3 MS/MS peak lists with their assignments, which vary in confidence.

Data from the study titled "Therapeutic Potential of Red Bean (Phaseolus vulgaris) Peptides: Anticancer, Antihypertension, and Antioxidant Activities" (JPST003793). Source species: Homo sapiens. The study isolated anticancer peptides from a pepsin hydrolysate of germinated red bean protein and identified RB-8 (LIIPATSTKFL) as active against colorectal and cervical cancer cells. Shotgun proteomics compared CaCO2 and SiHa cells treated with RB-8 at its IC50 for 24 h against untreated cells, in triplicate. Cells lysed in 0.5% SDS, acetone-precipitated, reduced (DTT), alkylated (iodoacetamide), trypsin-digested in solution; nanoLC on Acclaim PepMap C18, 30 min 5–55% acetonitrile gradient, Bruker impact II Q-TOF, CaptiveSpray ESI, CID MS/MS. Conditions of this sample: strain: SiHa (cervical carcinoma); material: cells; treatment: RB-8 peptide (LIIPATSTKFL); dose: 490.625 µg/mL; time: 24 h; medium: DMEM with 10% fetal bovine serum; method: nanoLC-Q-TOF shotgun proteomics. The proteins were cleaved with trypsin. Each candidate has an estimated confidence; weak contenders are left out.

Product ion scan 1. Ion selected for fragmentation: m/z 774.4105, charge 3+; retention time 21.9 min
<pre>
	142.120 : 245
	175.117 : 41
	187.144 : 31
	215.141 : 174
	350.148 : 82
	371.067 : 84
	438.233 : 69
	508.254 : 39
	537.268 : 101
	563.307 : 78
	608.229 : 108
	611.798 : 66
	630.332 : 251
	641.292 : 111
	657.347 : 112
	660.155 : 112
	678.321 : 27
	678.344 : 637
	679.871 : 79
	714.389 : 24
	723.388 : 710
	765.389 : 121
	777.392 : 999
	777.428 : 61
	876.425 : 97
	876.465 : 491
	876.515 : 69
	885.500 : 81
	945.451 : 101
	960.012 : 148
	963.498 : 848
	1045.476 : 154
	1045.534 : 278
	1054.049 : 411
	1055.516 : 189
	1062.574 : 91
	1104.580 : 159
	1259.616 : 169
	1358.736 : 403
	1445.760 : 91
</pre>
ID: LTGMAFRVPTANVSVVDLTC[+71.0371]R (highly likely)
Labelled peaks:
ion	m/z
b7	777.392
y8	963.498
b14^2	723.388
b8	876.465
y19^2	1054.049
b13	1358.736
y9-NH3	1045.534
b12^2	630.332
b2	215.141
y20^2	1104.580
y17^2	960.012
y9	1062.574
b14	1445.760
b13^2	679.871
y4	563.307
y1	175.117
a2	187.144
y5	678.321
b14-H2O^2	714.389

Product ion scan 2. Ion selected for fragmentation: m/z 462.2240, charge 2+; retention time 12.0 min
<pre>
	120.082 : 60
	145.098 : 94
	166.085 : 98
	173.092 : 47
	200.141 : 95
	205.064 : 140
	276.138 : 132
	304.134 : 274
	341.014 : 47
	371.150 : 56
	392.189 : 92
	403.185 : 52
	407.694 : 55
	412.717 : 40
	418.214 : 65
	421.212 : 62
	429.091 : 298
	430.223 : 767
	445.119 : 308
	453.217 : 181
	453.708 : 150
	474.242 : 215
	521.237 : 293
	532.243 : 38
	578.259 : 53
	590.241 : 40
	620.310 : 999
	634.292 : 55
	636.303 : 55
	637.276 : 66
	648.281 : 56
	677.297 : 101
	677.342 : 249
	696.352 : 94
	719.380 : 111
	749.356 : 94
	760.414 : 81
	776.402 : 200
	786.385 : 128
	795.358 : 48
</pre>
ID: M[+15.9949]GVVEC[+71.0371]AK (about even)
Labelled peaks:
ion	m/z
y5	620.310
precursor-CH4SO^2	430.223
y4	521.237
b3	304.134
y7	776.402
precursor-H2O^2	453.217
precursor-NH3^2	453.708
b2	205.064
a3	276.138
y6	719.380
y2-H2O	200.141
y3	392.189
b5	532.243

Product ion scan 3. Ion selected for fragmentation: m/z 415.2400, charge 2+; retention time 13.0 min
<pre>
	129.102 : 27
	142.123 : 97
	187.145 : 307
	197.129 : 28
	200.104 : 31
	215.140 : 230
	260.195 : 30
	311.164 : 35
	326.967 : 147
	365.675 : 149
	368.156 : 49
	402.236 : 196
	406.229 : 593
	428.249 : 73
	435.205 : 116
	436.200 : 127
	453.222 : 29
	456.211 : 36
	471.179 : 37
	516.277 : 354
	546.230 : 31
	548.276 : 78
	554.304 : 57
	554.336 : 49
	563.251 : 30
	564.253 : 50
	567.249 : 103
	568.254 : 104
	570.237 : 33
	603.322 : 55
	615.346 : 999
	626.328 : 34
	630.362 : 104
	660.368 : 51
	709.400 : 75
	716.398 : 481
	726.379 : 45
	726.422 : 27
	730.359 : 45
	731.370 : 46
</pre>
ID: LTVNPGTK (more likely than not)
Labelled peaks:
ion	m/z
y6	615.346
y7	716.398
y5	516.277
a2	187.145
b2	215.140
y4	402.236
b4	428.249
b2-H2O	197.129
y1-H2O	129.102